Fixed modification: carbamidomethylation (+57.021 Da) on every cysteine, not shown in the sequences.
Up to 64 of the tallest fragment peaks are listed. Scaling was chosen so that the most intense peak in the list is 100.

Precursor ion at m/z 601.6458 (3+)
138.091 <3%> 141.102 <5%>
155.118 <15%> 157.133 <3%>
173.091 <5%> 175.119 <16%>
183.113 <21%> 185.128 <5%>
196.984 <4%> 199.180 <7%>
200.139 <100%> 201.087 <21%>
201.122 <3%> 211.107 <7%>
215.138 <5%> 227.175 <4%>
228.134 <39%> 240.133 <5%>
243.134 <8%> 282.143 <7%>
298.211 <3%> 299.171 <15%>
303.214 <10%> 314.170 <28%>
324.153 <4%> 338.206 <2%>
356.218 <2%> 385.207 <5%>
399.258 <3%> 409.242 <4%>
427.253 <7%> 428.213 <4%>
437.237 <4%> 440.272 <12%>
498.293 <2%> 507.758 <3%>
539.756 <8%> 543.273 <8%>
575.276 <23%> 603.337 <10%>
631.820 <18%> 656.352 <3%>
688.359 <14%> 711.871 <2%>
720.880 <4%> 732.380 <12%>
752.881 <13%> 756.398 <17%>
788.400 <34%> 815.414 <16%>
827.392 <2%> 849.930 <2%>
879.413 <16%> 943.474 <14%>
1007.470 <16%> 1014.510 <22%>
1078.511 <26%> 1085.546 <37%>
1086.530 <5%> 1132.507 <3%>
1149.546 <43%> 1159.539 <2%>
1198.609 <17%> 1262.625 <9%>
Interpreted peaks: a2+ at 200.139 | y9+ at 1149.546 | b2+ at 228.134 | y9-CH4SO+ at 1085.546 | y13++ at 788.400 | int(LAE) at 314.170 | y8+ at 1078.511 | y9++ at 575.276 | y8-CH4SO+ at 1014.510 | int(AE) at 201.087 | y10++ at 631.820 | y13-CH4SO++ at 756.398 | y7+ at 1007.470 | y6-CH4SO+ at 815.414 | y1+ at 175.119 | y6+ at 879.413 | b3+ at 299.171 | y11++ at 688.359 | y7-CH4SO+ at 943.474 | y12++ at 752.881 | y3+ at 440.272 | y5+ at 732.380 | y2+ at 303.214 | y4+ at 603.337 | y10+ at 1262.625 | int(EL) at 243.134 | y9-CH4SO++ at 543.273 | y8++ at 539.756 | int(LI-CO) at 199.180 | b3-NH3+ at 282.143 | int(LAEL) at 427.253 | b2-NH3+ at 211.107 | int(LA) at 185.128 | int(EL-CO) at 215.138 | int(AE-CO) at 173.091 | y12-CH4SO++ at 720.880 | b4+ at 428.213 | int(LI) at 227.175 | int(LIA) at 298.211 | y8-CH4SO++ at 507.758 | int(LA-CO) at 157.133 | int(ELI) at 356.218 | int(ELI-H2O) at 338.206
Call: NLAELIAAQM(+15.99)EYHKR 99%
Modified residues: oxidation on M10
Theoretical neutral mass: 1801.9145 Da
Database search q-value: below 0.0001
Organism: Sordaria macrospora
Observed mass: 1801.916 Da

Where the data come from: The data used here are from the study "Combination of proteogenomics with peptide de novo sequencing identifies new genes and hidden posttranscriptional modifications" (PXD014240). The specimen is from Sordaria macrospora. Cleavage enzyme: trypsin.